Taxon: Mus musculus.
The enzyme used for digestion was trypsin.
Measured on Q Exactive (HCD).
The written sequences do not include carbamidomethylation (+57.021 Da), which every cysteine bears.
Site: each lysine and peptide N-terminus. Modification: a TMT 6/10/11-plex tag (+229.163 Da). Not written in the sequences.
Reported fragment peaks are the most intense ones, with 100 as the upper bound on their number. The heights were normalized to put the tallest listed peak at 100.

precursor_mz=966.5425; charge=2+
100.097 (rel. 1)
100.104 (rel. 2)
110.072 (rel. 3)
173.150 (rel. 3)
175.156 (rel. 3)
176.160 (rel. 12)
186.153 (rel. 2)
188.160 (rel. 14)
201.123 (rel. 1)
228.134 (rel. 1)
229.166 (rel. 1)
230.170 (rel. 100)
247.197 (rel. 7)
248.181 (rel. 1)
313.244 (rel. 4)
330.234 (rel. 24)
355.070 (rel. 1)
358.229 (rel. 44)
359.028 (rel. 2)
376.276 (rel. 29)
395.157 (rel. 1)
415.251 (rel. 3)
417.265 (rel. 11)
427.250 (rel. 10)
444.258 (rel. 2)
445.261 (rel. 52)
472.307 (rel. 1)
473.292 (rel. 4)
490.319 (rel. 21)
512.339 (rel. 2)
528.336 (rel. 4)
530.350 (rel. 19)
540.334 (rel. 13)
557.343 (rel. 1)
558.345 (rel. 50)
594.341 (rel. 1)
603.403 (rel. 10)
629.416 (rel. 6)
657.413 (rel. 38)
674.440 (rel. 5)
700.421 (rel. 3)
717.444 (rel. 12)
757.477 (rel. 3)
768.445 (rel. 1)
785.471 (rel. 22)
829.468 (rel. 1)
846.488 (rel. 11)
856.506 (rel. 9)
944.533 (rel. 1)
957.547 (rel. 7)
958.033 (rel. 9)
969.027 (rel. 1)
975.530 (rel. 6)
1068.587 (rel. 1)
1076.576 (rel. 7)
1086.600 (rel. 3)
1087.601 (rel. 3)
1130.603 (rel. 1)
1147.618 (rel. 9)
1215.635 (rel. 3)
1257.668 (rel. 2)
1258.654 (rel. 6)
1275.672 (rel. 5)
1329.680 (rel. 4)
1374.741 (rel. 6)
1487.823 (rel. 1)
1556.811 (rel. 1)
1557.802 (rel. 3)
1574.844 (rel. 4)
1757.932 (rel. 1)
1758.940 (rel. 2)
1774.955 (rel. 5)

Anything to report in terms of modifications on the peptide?
The answer is no.

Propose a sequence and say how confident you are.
{"QSLVQATEENLNK": "confident"}

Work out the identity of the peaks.
internal SL 201.123, internal VQ 228.134, cleaved tag 230.170, a1 330.234, b1 358.229, y1 376.276, a2 417.265, b2-H2O 427.250, b2 445.261, y2-H2O 472.307, y2-NH3 473.292, y2 490.319, a3 530.350, b3-H2O 540.334, b3 558.345, y3 603.403, a4 629.416, b4 657.413, y4-NH3 700.421, y4 717.444, a5 757.477, b5-NH3 768.445, b5 785.471, y5-NH3 829.468, y5 846.488, b6 856.506, b7 957.547, parent-NH3^2 958.033, y6 975.530, b8-H2O 1068.587, y7 1076.576, b8 1086.600, b8 isotope 1087.601, y8 1147.618, b9 1215.635, y9-H2O 1257.668, y9-NH3 1258.654, y9 1275.672, b10 1329.680, y10 1374.741, y11 1487.823, b12 1556.811, y12 1574.844

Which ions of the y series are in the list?
y1, y2, y3, y4, y5, y6, y7, y8, y9, y10, y11 and y12.

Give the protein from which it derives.
Inter alpha-trypsin inhibitor, heavy chain 4 (Itih4, A6X935), residues 324 to 336.

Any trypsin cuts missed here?
Zero.